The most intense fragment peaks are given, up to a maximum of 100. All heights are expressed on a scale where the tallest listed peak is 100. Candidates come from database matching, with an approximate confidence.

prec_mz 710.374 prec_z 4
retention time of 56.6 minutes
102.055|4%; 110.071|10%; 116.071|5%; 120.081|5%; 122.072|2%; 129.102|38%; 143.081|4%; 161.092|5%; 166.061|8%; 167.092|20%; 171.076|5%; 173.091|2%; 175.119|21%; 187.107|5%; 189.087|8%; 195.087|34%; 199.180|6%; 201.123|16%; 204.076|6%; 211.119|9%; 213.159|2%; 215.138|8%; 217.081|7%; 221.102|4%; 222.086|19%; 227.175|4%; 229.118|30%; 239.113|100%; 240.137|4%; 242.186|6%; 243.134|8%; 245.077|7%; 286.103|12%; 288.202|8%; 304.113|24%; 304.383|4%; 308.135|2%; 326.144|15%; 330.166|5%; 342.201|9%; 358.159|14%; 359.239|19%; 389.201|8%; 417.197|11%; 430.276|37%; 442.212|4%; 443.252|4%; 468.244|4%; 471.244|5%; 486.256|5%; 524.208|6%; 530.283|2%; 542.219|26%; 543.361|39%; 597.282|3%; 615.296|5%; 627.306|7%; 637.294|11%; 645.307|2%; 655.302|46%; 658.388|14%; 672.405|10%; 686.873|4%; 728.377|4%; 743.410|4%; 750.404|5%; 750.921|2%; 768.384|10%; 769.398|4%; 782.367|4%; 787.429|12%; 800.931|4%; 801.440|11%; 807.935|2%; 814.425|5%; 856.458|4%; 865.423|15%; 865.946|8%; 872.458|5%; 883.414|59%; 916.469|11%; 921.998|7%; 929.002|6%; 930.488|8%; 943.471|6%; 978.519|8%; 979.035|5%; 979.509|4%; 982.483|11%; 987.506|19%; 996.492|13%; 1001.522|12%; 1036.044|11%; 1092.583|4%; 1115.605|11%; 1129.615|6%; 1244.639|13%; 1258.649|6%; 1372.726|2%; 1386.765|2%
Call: THSTDILDLLEDLKEKAEEDLAALR, 0.50; alternatively THSTDILDLLEDIKEKAEEDLAALR, 0.50
Observed mass: 2837.467 Da
Fragment assignments for the leading candidate: immonium E = 102.055, immonium H = 110.071, int AA = 143.081, int ST-CO = 161.092, int ST-H2O = 171.076, y1 = 175.119, int ST = 189.087, int IL-CO = 199.180, int DI-CO = 201.123, a2 = 211.119, int LE-CO = 215.138, int TD = 217.081, b2-H2O = 221.102, int IL = 227.175, int DI = 229.118, b2 = 239.113, int LK = 242.186, int LE = 243.134, int ED = 245.077, int STD-H2O = 286.103, y2 = 288.202, int STD = 304.113, b3-H2O = 308.135, b3 = 326.144, int TDI = 330.166, int DIL = 342.201, int LED = 358.159, y3 = 359.239, int STDI = 417.197, y4 = 430.276, b8^2 = 442.212, int DLLE = 471.244, int EDLK = 486.256, b5-H2O = 524.208, b5 = 542.219, y5 = 543.361, a6 = 627.306, b6-H2O = 637.294, b6 = 655.302, y6 = 658.388, y12^2 = 686.873, y13^2 = 743.410, b7 = 768.384, y7 = 787.429, y14^2 = 800.931, b8 = 883.414, y8 = 916.469, y16^2 = 921.998, y17^2 = 978.519, y9 = 987.506, b9 = 996.492, y18^2 = 1036.044, y19^2 = 1092.583, y10 = 1115.605, y11 = 1244.639, y12 = 1372.726

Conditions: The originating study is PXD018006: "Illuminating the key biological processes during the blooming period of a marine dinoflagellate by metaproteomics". Species of origin: Prorocentrum donghaiense. Recorded for this sample: material: cells (field phytoplankton); setting: coastal sea, dinoflagellate bloom area; extract: tryptic peptides, high-pH reversed-phase fraction. For digestion, trypsin was used. Fragmentation was carried out by HCD, with Q Exactive HF as the instrument.